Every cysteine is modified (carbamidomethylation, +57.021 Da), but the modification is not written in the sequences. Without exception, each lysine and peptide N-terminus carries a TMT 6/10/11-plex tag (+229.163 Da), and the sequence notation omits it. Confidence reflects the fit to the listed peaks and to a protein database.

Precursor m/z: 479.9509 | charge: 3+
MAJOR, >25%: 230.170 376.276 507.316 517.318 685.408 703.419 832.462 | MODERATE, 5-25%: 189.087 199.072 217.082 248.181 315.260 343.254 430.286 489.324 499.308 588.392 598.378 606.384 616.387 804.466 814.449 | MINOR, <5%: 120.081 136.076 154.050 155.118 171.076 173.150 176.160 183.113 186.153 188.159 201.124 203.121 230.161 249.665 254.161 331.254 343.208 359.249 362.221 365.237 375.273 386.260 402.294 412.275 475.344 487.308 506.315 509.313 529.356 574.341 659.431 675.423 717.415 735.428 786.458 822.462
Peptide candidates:
#1 ISSVSEVMK (almost certain)
Modified residues: only the fixed ones | Calculated mass: 1436.8314 Da | Error: -0.4 ppm | Explained intensity: 88% | Bond coverage: 8 of 8 | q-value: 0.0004 | Source protein: MICOS complex subunit MIC60 (IMMT, Q16891) | Position in protein: 111-119 | Protein's organism: Homo sapiens | Precursor neutral mass: 1436.831 Da | Stretches of unproven order: none
Peak identities: 189.087 [int(SE-CO)] | 199.072 [int(SE-H2O)] | 217.082 [int(SE)] | 230.170 [whole tag] | 254.161 [y2²⁺] | 315.260 [a1] | 343.254 [b1] | 359.249 [y1-NH3] | 376.276 [y1] | 402.294 [a2] | 412.275 [b2-H2O] | 430.286 [b2] | 489.324 [a3] | 499.308 [b3-H2O] | 507.316 [y2] | 517.318 [b3] | 588.392 [a4] | 598.378 [b4-H2O] | 606.384 [y3] | 616.387 [b4] | 675.423 [a5] | 685.408 [b5-H2O] | 703.419 [b5] | 717.415 [y4-H2O] | 735.428 [y4] | 804.466 [a6] | 814.449 [b6-H2O] | 822.462 [y5] | 832.462 [b6]

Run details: Species sampled: Homo sapiens. Experimental condition: material: lung tissue; clinical group: never-smoker lung adenocarcinoma without EGFR or ALK alteration; extract: tryptic peptides, high-pH reversed-phase fraction, global proteome; fraction: 8. The digestion used trypsin. Setup: Q Exactive, HCD.